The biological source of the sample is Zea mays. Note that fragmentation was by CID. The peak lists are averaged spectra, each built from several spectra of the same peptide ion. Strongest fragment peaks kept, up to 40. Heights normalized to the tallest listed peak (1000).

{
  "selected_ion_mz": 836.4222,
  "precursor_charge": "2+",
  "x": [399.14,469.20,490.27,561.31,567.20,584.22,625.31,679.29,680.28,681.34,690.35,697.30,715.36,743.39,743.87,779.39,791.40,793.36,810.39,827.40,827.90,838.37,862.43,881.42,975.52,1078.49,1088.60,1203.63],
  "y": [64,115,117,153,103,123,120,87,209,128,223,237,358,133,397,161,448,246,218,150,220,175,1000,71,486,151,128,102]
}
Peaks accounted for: 399.14: internal-GPED | 469.20: b5 | 490.27: y4 | 561.31: y5 | 567.20: b6-17 | 584.22: b6 | 679.29: b7-18 | 680.28: b7-17 | 690.35: y6 | 697.30: b7 | 715.36: y13(2+) | 743.87: y14(2+) | 779.39: y15(2+) | 791.40: y7 | 793.36: b8-17 | 810.39: b8 | 827.40: p-18(2+) | 827.90: p-17(2+) | 862.43: y8 | 881.42: b9 | 975.52: y9 | 1088.60: y10 | 1203.63: y11
Peptide candidates:
1. NAGPEDLIATEAMLAR [99%]
PTMs: none; Formula: C70H118N20O25S; Explained intensity: 88%; Backbone bonds with an ion: 11 of 15